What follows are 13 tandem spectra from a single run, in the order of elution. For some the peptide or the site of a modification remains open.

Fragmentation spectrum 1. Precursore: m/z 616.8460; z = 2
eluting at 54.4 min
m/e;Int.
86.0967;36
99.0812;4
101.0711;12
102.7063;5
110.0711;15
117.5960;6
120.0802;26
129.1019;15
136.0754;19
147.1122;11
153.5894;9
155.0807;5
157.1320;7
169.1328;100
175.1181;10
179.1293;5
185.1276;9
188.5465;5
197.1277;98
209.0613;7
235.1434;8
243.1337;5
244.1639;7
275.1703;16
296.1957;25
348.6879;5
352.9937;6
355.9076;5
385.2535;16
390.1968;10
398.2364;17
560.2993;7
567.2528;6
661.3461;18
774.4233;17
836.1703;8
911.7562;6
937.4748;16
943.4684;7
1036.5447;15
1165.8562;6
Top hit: PVVYLTGIDGAK - 99%
Elemental formula: C57H93N13O17
Calculated mass: 1231.6812 Da
Measured neutral mass: 1231.677 Da
Order taken from the database: P1-V2, Y4-L5, G7-I8, G10-A11
Annotated peaks: {"147.1122": "y1+", "275.1703": "y3+", "390.1968": "y4+", "560.2993": "y6+", "661.3461": "y7+", "197.1277": "b2+", "296.1957": "b3+", "129.1019": "y1-H2O+", "169.1328": "a2+", "86.0967": "imm L/I", "136.0754": "imm Y"}

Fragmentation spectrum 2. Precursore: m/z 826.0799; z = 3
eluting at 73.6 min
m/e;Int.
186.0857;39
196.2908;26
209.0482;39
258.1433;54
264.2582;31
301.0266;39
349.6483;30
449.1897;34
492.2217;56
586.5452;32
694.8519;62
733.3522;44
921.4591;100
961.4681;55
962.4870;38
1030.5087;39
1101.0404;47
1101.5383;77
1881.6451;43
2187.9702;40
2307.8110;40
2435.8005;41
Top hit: RGYDAVAIDVGDRLPQDLMDQK as its M+1 isotope - 90%
Elemental formula: C105H171N31O36S
Calculated mass: 2474.2224 Da
Measured neutral mass: 2475.218 Da (M+1 peak)
Order taken from the database: R1-D4, A5-A7, I8-D9, V10-R13, L14-D17, L18-D20, Q21-K22
Annotated peaks: {"492.2217": "b4+", "733.3522": "b7+", "961.4681": "b9+", "694.8519": "b13++", "921.4591": "b17++", "1101.0404": "b20++", "258.1433": "y2-NH3+", "1101.5383": "b20++ iso1"}

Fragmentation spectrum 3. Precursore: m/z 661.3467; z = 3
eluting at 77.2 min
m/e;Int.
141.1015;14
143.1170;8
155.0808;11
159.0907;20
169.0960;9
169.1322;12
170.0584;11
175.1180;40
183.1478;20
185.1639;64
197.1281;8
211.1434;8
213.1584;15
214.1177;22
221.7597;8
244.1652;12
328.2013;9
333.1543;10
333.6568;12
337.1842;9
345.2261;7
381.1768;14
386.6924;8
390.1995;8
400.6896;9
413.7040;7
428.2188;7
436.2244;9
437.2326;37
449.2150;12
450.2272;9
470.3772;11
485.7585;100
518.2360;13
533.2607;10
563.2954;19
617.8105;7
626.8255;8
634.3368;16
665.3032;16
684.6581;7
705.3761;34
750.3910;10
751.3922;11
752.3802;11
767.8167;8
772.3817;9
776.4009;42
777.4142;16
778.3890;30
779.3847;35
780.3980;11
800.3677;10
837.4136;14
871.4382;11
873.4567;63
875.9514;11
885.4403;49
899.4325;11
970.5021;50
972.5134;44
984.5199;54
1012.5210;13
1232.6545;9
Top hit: VLPGPEHFLPPAAASMGIR plus a sodium ion in place of a proton (+21.982 Da), site not determined - 90%
Measured neutral mass: 1981.018 Da
Annotated peaks: {"175.1180": "y1+", "345.2261": "y3+", "563.2954": "y5+", "634.3368": "y6+", "705.3761": "y7+", "776.4009": "y8+", "873.4567": "y9+", "437.2326": "y9++", "970.5021": "y10+", "485.7585": "y10++", "885.4403": "y17++", "213.1584": "b2+", "752.3802": "b7+", "899.4325": "b8+", "450.2272": "b8++", "1012.5210": "b9+", "328.2013": "y3-NH3+", "185.1639": "a2+", "871.4382": "a8+", "984.5199": "a9+", "141.1015": "PA-CO internal", "155.0808": "PG internal", "169.0960": "PA internal", "183.1478": "LP-CO internal", "211.1434": "LP internal", "214.1177": "AAA internal", "337.1842": "PPAA internal"}

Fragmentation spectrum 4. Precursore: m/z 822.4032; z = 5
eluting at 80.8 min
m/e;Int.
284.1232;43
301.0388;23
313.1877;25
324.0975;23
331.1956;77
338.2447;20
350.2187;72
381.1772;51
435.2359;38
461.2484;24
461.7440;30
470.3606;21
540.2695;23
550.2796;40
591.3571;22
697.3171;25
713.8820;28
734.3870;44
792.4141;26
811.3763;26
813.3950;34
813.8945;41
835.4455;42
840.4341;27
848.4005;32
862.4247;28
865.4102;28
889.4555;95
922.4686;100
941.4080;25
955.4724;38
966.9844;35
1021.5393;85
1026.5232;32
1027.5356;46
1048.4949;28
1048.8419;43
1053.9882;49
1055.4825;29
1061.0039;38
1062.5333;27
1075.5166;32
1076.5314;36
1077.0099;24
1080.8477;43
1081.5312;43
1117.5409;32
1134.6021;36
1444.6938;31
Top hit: LFSQGFNAPPGEIYC(cam)GTEAHKGELGFYIVSTGGGKPYR as its M+3 isotope - 60%
Measured neutral mass: 4106.980 Da (M+3 peak)
Annotated peaks: {"435.2359": "y3+", "734.3870": "y7+", "835.4455": "y8+", "922.4686": "y9+", "461.7440": "y9++", "1021.5393": "y10+", "1134.6021": "y11+", "1048.4949": "y29+++", "1080.8477": "y30+++", "865.4102": "b8+", "713.8820": "y13-H2O++", "848.4005": "b8-NH3+", "284.1232": "PGE internal", "381.1772": "PPGE internal"}

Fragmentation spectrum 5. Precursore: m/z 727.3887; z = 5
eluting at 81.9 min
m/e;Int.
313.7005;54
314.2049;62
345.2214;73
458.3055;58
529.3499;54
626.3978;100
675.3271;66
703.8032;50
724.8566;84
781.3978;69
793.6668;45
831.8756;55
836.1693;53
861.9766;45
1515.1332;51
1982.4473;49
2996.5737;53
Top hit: AAAVHGVATMMTAHVLYP(ox)ALDDQRPATLSPAIIGR as its M+2 isotope - 45%; AAAVHGVATM(ox)MTAHVLYPALDDQRPATLSPAIIGR as its M+2 isotope - 5%; AAAVHGVATMM(ox)TAHVLYPALDDQRPATLSPAIIGR as its M+2 isotope - 5%
Measured neutral mass: 3631.907 Da (M+2 peak)
Annotated peaks for the first candidate: {"345.2214": "y3+", "458.3055": "y4+", "529.3499": "y5+", "626.3978": "y6+", "313.7005": "y6++", "861.9766": "y16++", "675.3271": "b14++", "724.8566": "b15++", "781.3978": "b16++", "314.2049": "y6++ iso1"}

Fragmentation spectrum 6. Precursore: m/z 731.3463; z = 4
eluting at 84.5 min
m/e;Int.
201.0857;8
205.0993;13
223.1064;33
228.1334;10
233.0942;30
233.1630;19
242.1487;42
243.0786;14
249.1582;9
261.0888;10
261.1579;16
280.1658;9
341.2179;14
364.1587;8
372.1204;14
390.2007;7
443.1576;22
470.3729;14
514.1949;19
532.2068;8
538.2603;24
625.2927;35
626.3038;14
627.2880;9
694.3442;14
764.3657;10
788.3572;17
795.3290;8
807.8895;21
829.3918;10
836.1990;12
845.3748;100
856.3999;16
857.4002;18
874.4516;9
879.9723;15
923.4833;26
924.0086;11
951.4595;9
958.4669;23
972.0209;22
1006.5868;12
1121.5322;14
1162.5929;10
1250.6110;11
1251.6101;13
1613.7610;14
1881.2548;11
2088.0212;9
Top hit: EMEAALALDPHHADALNYLGYSYAER as its M+2 isotope - 90%
Elemental formula: C129H190N34O42S
Calculated mass: 2919.3498 Da
Measured neutral mass: 2921.356 Da (M+2 peak)
Order taken from the database: E1-M2, E3-A5, L6-P10, H11-N17, Y23-R26
Annotated peaks: {"538.2603": "y4+", "625.2927": "y5+", "788.3572": "y6+", "845.3748": "y7+", "958.4669": "y8+", "1121.5322": "y9+", "627.2880": "y16+++", "261.0888": "b2+", "532.2068": "b5+", "243.0786": "b2-H2O+", "372.1204": "b3-H2O+", "443.1576": "b4-H2O+", "514.1949": "b5-H2O+", "233.0942": "a2+", "201.0857": "EA internal", "228.1334": "LN internal"}

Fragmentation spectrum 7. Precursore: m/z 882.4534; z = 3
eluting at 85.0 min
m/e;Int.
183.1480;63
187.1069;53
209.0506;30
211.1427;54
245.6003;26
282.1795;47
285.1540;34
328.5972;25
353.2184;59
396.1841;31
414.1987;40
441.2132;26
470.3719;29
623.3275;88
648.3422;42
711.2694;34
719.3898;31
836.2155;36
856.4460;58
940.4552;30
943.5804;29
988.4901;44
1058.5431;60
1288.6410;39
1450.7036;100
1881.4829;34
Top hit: SVTGNPIAAVNGIYQTTTHAGAITMR as its M+1 isotope - 90%
Elemental formula: C113H186N34O37S
Calculated mass: 2643.3439 Da
Measured neutral mass: 2644.338 Da (M+1 peak)
Order taken from the database: S1-V2, T3-I7, A8-I13, Y14-T16, G21-R26
Annotated peaks: {"648.3422": "y6+", "719.3898": "y7+", "856.4460": "y8+", "1058.5431": "y10+", "1450.7036": "y13+", "988.4901": "y19++", "187.1069": "b2+", "940.4552": "y9-NH3+", "441.2132": "b5-H2O+", "282.1795": "PIA internal", "285.1540": "AVN internal", "353.2184": "PIAA internal"}

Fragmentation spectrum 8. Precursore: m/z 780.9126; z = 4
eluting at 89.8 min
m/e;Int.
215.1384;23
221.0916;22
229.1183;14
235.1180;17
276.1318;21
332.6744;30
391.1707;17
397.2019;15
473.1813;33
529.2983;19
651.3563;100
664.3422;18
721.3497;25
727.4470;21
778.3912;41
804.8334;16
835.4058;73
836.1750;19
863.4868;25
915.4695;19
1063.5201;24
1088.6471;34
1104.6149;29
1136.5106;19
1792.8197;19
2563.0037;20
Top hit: TLDKAPAIAAQVDLHGAASLLDLGGGPGTYAR as its M+1 isotope - 55%; TLDKAPAIAAQ(deam)VDLHGAASLLDLGGGPGTYAR - 5%
Measured neutral mass: 3119.621 Da (M+1 peak)
Annotated peaks for the first candidate: {"664.3422": "y6+", "332.6744": "y6++", "778.3912": "y8+", "835.4058": "y9+", "1063.5201": "y11+", "215.1384": "b2+", "529.2983": "b5+"}

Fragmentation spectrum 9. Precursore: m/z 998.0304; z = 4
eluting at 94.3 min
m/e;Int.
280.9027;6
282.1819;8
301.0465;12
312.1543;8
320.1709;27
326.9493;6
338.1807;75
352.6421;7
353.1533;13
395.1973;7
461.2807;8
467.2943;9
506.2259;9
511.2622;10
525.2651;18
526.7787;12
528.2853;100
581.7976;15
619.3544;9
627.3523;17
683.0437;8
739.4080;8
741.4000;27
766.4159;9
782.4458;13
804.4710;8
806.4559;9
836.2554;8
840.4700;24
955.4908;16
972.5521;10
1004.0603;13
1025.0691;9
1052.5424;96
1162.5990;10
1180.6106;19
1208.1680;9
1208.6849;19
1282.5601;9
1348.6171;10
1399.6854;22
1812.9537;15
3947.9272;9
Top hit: SLHPLAGKPAPVSMLVDVPHLLAAYTEQPDVNVPQQR as its M+1 isotope - 90%
Elemental formula: C179H287N49O52S
Calculated mass: 3987.1040 Da
Measured neutral mass: 3988.092 Da (M+1 peak)
Order taken from the database: S1-H3, P4-A6, G7-K8, P9-A10, P11-H20, L21-A24, Y25-E27, P34-R37
Annotated peaks: {"528.2853": "y4+", "627.3523": "y5+", "741.4000": "y6+", "840.4700": "y7+", "955.4908": "y8+", "1052.5424": "y9+", "526.7787": "y9++", "1180.6106": "y10+", "338.1807": "b3+", "619.3544": "b6+", "804.4710": "b8+", "972.5521": "b10+", "683.0437": "b20+++", "1208.1680": "b24++", "511.2622": "y4-NH3+", "1162.5990": "y10-H2O+", "581.7976": "y10-H2O++", "320.1709": "b3-H2O+", "282.1819": "PLA internal", "312.1543": "DVP internal", "467.2943": "PLAGK internal", "525.2651": "PDVNV internal"}

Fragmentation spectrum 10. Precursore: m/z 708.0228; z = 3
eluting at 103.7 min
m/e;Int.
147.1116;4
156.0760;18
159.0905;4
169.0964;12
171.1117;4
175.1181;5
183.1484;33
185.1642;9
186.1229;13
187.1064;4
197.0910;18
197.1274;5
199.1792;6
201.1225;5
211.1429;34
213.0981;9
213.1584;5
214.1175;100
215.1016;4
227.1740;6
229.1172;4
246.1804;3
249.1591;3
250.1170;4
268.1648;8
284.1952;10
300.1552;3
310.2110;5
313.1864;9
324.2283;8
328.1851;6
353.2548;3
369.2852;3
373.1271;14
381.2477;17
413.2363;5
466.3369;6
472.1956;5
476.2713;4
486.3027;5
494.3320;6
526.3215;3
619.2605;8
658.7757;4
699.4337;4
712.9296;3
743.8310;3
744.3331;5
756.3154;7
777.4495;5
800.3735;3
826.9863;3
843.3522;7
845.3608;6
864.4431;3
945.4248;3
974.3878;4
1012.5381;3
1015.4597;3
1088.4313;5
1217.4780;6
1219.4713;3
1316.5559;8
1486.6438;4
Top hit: VNVPLLGIVENMSHFVC(cam)GH - 99%
Elemental formula: C94H148N26O26S2
Calculated mass: 2121.0500 Da
Measured neutral mass: 2121.047 Da
Order taken from the database: V1-N2, P4-L5, G7-I8
Annotated peaks: {"156.0760": "y1+", "213.0981": "y2+", "373.1271": "y3+", "472.1956": "y4+", "619.2605": "y5+", "756.3154": "y6+", "843.3522": "y7+", "974.3878": "y8+", "1088.4313": "y9+", "1217.4780": "y10+", "1316.5559": "y11+", "658.7757": "y11++", "1486.6438": "y13+", "743.8310": "y13++", "800.3735": "y14++", "214.1175": "b2+", "313.1864": "b3+", "197.0910": "b2-NH3+", "186.1229": "a2+", "171.1117": "LG internal", "183.1484": "PL-CO internal", "185.1642": "IV-CO internal", "197.1274": "VP internal", "199.1792": "LL-CO internal", "201.1225": "VE-CO internal", "211.1429": "PL internal", "213.1584": "IV internal", "227.1740": "LL internal", "229.1172": "VE internal", "284.1952": "LLG internal", "310.2110": "VPL internal", "324.2283": "PLL internal", "381.2477": "PLLG internal", "494.3320": "PLLGI internal", "744.3331": "y13++ iso1"}

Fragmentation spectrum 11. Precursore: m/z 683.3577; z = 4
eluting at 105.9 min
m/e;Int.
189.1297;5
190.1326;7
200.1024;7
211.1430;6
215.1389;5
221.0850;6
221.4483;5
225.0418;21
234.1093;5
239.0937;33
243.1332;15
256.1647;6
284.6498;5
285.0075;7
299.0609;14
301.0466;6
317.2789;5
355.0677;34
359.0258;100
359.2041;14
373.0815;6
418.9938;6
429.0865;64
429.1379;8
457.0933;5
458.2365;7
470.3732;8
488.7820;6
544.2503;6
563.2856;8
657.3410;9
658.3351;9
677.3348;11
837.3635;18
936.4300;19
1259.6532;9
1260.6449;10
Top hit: AQAMAALLELITDQPLIVC(cam)NGFPSR as its M+2 isotope - 90%
Elemental formula: C120H198N32O36S2
Calculated mass: 2727.4088 Da
Measured neutral mass: 2729.402 Da (M+2 peak)
Order taken from the database: A1-Q2, A3-A6, L8-Q14, P15-I17, G21-F22, P23-R25
Annotated peaks: {"359.2041": "y3+", "563.2856": "y5+", "677.3348": "y6+", "837.3635": "y7+", "936.4300": "y8+", "1259.6532": "y11+", "200.1024": "b2+", "544.2503": "b6+", "657.3410": "b7+"}

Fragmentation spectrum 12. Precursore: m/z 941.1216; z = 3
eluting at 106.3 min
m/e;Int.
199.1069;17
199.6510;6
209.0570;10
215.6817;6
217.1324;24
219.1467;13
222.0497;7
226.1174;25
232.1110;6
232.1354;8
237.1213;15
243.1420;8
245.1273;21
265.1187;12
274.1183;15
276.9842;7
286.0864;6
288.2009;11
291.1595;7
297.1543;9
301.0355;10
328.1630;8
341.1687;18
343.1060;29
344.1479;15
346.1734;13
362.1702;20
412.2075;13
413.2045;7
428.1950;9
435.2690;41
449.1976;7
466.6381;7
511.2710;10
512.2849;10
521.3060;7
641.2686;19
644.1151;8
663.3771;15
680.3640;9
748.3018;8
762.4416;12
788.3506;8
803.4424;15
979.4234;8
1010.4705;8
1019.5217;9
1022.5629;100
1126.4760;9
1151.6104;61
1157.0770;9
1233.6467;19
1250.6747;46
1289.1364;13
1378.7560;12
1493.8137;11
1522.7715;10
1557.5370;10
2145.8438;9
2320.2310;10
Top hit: FPTYSWVEDMAN(deam)KVEPYVLDFIR as its M+1 isotope - 65%; FPTYSWVEDMANKVEPYVLDFIR as its M+2 isotope - 20%
Measured neutral mass: 2820.343 Da (M+1 peak)
Annotated peaks for the first candidate: {"288.2009": "y2+", "435.2690": "y3+", "663.3771": "y5+", "762.4416": "y6+", "1022.5629": "y8+", "1151.6104": "y9+", "1250.6747": "y10+", "1378.7560": "y11+", "1493.8137": "y12+", "245.1273": "b2+", "346.1734": "b3+", "1010.4705": "b8+", "1233.6467": "y10-NH3+", "328.1630": "b3-H2O+", "217.1324": "a2+", "199.1069": "PT internal", "237.1213": "TY-CO internal", "265.1187": "TY internal", "274.1183": "SW internal", "362.1702": "PTY internal", "449.1976": "PTYS internal"}

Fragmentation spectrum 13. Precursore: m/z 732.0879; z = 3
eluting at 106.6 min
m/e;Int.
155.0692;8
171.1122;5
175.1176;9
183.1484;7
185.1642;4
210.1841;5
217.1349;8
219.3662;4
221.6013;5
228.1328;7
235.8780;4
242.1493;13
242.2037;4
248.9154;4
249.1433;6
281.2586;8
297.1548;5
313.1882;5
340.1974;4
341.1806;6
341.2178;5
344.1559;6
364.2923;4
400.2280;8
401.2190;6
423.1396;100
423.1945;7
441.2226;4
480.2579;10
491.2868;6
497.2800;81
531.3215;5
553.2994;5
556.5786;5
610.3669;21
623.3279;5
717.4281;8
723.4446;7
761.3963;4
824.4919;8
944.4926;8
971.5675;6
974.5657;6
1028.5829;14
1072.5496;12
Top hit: LNSAALVAGLAALGFTLLPPAGR as its M+1 isotope - 80%; LN(deam)SAALVAGLAALGFTLLPPAGR - 10%
Measured neutral mass: 2193.242 Da (M+1 peak)
Annotated peaks for the first candidate: {"175.1176": "y1+", "400.2280": "y4+", "497.2800": "y5+", "249.1433": "y5++", "610.3669": "y6+", "723.4446": "y7+", "824.4919": "y8+", "971.5675": "y9+", "1028.5829": "y10+", "228.1328": "b2+", "480.2579": "y5-NH3+", "974.5657": "y21-H2O++", "297.1548": "b3-H2O+", "553.2994": "b6-NH3+", "171.1122": "VA internal", "242.1493": "AGL internal", "341.2178": "LVAG internal", "344.1559": "NSAA internal"}

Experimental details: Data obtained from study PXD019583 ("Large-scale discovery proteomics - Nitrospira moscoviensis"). The sample was sourced from Nitrospira moscoviensis. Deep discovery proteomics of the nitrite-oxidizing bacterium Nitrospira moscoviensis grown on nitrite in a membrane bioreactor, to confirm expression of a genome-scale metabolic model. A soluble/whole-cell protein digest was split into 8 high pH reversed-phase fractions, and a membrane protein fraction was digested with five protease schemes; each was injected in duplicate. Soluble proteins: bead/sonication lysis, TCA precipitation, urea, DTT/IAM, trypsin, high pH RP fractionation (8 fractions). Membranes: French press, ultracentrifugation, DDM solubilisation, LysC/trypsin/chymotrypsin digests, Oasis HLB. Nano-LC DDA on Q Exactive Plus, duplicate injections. Peptides were produced with trypsin as the protease.